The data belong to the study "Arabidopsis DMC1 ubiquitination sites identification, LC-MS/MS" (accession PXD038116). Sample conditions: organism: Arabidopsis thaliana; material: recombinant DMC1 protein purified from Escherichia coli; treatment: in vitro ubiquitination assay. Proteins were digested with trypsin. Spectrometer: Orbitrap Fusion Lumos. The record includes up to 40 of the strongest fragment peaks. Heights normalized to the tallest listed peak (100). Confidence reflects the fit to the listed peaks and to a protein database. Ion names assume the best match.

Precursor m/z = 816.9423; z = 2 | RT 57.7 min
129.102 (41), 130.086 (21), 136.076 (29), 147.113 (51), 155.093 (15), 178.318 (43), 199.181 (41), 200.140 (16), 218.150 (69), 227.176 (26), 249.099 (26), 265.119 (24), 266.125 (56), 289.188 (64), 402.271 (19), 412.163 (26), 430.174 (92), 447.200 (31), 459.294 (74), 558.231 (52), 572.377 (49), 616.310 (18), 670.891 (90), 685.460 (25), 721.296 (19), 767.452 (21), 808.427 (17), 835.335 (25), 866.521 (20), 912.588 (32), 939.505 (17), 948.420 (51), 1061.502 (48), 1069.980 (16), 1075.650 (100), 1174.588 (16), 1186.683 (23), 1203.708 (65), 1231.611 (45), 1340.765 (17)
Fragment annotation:
m/z 1075.650: y10
m/z 430.174: b3
m/z 670.891: y12++
m/z 459.294: y5
m/z 218.150: y2
m/z 1203.708: y11
m/z 289.188: y3
m/z 266.125: int. HQ
m/z 558.231: b4
m/z 147.113: y1
m/z 948.420: b7
m/z 572.377: y6
m/z 1061.502: b8
m/z 1231.611: b10
m/z 129.102: y1-H2O
m/z 199.181: int. LL-CO
m/z 912.588: y9
m/z 136.076: imm Y
m/z 412.163: b3-H2O
m/z 227.176: int. LL
m/z 685.460: y7
m/z 835.335: b6
m/z 265.119: a2
m/z 1186.683: y11-NH3
m/z 130.086: y1-NH3
m/z 721.296: b5
m/z 402.271: y4
m/z 616.310: b10++
m/z 808.427: parent-NH3++
m/z 1340.765: y12
m/z 200.140: y2-H2O
m/z 1174.588: b9
Candidate: YEHQYNLLLGLAAK
Assignment confidence: firm
Next best: none in contention
Theoretical neutral mass: 1631.8671 Da
Precursor error: +1.8 ppm
Intensity explained: 88%
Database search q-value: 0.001
Measured neutral mass: 1631.870 Da
Stretches of unproven order: Y1-E2